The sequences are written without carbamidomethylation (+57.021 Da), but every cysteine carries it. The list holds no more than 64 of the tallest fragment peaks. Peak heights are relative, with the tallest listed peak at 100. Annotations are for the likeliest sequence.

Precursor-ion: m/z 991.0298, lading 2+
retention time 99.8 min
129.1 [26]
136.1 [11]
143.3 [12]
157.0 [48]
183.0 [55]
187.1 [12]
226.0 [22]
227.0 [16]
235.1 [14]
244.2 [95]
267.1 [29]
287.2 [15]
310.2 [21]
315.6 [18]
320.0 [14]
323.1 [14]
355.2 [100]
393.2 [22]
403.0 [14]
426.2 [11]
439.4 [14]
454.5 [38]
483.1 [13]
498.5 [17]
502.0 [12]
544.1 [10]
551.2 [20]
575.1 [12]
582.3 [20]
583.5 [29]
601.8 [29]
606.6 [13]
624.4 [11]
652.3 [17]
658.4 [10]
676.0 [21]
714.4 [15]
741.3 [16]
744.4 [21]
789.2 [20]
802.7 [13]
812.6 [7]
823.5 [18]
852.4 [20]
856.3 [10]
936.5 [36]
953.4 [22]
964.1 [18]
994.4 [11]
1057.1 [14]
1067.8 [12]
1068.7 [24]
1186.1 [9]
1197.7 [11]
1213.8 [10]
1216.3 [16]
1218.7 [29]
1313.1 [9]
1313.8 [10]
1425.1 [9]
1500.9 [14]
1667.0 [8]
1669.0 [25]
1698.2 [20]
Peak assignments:
y3-NH3 355.2
y2 or b3 244.2
b2 157.0
y8-NH3 936.5
a2 or y1-H2O 129.1
y8 953.4
b3-H2O or y2-H2O 226.0
b7-NH3 652.3
a4 287.2
y7 856.3
y10 1213.8
y14 1667.0
First choice: GVSAPEQVFLPIANWQPK (90%)
Modified residues: none; Elemental formula: C93H141N23O25; Bonds covered: 5 of 17; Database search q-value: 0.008; Protein: Integrin alpha V (itgav, Q3LTM3); Protein positions: 771-788; Taxon: Danio rerio; Observed mass: 1980.045 Da; Residues whose order the peaks leave open: G1-V2, S3-A4, P5-V8, F9-L10, I12-K18

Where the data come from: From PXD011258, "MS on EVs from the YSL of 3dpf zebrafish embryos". The sample was taken from Danio rerio. The digestion used trypsin. Run on LTQ Orbitrap, fragmented with HCD. Expect fragment mass errors of up to 0.5 m/z.